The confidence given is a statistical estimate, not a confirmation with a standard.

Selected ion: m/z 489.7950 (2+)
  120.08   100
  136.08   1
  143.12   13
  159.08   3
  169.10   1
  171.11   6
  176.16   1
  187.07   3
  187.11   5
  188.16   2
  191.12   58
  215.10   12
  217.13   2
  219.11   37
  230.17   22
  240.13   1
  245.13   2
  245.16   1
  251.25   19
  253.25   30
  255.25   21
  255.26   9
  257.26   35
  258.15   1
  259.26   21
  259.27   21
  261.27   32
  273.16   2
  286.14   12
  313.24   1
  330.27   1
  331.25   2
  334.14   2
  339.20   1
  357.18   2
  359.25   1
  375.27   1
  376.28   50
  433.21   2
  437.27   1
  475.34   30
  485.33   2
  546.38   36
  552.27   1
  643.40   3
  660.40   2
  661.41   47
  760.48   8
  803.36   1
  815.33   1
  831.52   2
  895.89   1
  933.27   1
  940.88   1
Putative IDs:
1. FAVDAVK[TMT6plex]: very high
Modified residues: a TMT 6/10/11-plex tag on K7 | Chemical formula: C43[13C]4H76N9[15N]O12 | Theoretical neutral mass: 977.5749 Da | Mass error: +0.6 ppm | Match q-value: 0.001 | Stretches of unproven order: none
Explained peaks: 120.08 [F immonium] | 143.12 [AV-CO internal] | 159.08 [DA-CO internal] | 171.11 [AV internal] | 187.07 [DA internal] | 187.11 [VD-CO internal] | 191.12 [a2] | 215.10 [VD internal] | 219.11 [b2] | 230.17 [intact tag] | 286.14 [AVD internal] | 357.18 [AVDA internal] | 359.25 [y1-NH3] | 376.28 [y1] | 433.21 [b4] | 475.34 [y2] | 546.38 [y3] | 643.40 [y4-H2O] | 661.41 [y4] | 760.48 [y5] | 831.52 [y6]

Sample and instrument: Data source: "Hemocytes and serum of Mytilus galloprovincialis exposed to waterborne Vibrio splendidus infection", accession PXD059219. Organism of origin: Mytilus galloprovincialis. Hemolymph pools centrifuged into hemocytes and serum; urea/thiourea/CHAPS lysis, acetone precipitation, TCEP/IAA, trypsin digestion; TMT-10plex labelling (5 control, 5 infected), high-pH reversed-phase fractionation into 8 fractions; nanoLC-MS/MS on LTQ-Orbitrap Elite. The digestion used trypsin. The instrument in this experiment was LTQ Orbitrap Elite.